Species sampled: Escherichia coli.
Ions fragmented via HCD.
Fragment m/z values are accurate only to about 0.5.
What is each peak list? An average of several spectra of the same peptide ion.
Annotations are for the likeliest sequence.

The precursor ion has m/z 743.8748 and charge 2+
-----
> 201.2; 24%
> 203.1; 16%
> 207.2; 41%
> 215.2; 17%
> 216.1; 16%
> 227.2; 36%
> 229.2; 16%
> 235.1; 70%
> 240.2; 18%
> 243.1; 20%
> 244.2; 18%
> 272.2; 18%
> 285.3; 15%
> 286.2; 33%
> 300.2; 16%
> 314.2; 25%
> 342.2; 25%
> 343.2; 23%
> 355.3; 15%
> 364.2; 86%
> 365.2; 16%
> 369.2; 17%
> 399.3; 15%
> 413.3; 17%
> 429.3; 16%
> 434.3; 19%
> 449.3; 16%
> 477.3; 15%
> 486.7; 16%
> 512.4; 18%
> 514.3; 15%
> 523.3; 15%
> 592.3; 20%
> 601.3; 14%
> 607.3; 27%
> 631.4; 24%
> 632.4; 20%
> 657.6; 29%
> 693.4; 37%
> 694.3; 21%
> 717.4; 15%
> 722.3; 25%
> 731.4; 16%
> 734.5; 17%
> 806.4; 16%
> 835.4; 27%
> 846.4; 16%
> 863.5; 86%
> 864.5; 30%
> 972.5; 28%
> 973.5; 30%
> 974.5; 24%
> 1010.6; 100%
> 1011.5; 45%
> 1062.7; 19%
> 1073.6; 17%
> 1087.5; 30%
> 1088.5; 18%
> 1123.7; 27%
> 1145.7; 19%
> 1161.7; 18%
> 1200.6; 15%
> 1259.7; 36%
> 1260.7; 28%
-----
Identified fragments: 1010.6 y10, 364.2 b3, 863.5 y9, 235.1 b2, 1011.5 y10+i, 207.2 a2, 693.4 y7, 864.5 y9+i, 1123.7 y11, 694.3 y7+i, 592.3 y6, 434.3 y4, 449.3 a4, 806.4 y8, 846.4 y9-17, 365.2 b3+i, 477.3 b4
Best match: YAEIFGLTSAEASK (99%)
Matched intensity: 40%
Bond coverage: 8 of 13
Taxon: Escherichia coli